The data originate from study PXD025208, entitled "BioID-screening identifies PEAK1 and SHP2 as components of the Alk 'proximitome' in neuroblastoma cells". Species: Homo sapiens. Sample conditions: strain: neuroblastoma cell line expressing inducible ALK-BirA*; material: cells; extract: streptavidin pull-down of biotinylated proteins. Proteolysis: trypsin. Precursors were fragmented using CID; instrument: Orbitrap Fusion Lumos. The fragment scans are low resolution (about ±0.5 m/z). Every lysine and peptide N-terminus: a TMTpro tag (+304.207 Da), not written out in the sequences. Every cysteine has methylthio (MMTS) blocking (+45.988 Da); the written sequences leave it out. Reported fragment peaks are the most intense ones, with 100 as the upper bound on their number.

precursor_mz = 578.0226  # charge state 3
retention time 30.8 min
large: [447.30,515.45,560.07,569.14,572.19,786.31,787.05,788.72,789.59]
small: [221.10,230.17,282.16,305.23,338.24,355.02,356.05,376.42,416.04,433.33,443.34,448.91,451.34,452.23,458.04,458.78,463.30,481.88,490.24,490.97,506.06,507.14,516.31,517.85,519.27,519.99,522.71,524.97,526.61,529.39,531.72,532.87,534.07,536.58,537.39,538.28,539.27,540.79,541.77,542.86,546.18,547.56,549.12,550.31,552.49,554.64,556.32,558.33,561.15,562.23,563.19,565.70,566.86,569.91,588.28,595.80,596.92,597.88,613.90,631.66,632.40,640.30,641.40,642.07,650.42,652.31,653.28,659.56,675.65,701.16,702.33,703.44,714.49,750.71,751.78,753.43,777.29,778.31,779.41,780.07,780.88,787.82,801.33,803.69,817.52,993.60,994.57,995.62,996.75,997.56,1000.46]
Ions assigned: {"451.34": "y1 +K", "753.43": "y4 +TSN", "650.42": "y6^2+ +KN", "540.79": "b4^2+", "572.19": "p-H2O^3+"}
Best hit: QKNTSNK (strong, 90%)
Calculated mass: 1731.0461 Da; Precursor error: -0.1 ppm; Bond coverage: 4 of 6; Protein's organism: Homo sapiens; Precursor neutral mass: 1731.046 Da; Stretches of unproven order: K2-N3, S5-N6